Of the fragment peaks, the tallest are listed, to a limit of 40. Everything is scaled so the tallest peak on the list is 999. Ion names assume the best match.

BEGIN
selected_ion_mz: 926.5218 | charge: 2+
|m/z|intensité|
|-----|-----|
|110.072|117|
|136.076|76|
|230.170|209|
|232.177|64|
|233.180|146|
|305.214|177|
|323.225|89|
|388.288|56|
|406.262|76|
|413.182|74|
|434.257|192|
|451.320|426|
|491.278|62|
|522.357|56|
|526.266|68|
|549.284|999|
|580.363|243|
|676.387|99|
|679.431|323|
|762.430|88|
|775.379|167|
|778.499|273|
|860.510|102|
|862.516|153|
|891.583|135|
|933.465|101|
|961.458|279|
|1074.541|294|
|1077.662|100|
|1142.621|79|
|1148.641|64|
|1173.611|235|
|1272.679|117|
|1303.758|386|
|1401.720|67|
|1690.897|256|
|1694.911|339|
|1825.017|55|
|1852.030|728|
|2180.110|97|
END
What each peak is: [(451.32, "y1"), (580.36, "y2"), (679.43, "y3"), (778.50, "y4"), (891.58, "y5"), (1077.66, "y6"), (1303.76, "y8"), (434.26, "b1"), (549.28, "b2"), (775.38, "b4"), (961.46, "b5"), (1074.54, "b6"), (1173.61, "b7"), (1272.68, "b8"), (1401.72, "b9"), (406.26, "a1"), (933.47, "a5"), (1852.03, "prec"), (413.18, "internal PEW"), (526.27, "internal PEWI"), (305.21, "whole tag")]
First choice: [+304.2071]-EDPEWIVVEK[+304.2071]
ID confidence: near certain, 99%
Other candidates: none
Formula: C73[13C]14H136N14[15N]4O25; Backbone bonds with an ion: 8 of 9; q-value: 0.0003; From protein: Reticulocalbin-2 (RCN2, A0A9F2WDB7); Location: 157-166; Species: Python bivittatus; Precursor neutral mass: 1851.029 Da; Stretches of unproven order: P3-E4

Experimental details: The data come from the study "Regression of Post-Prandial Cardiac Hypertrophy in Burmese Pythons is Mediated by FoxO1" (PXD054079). The sample under study is from Python bivittatus. Conditions of this sample: material: heart ventricle tissue; mixed: pooled feeding timepoints (TMT multiplex). Peptides were generated by digestion with trypsin. The instrument was Q Exactive HF-X. Fragment m/z values are singly charged equivalents where a charge could be assigned, and as recorded otherwise.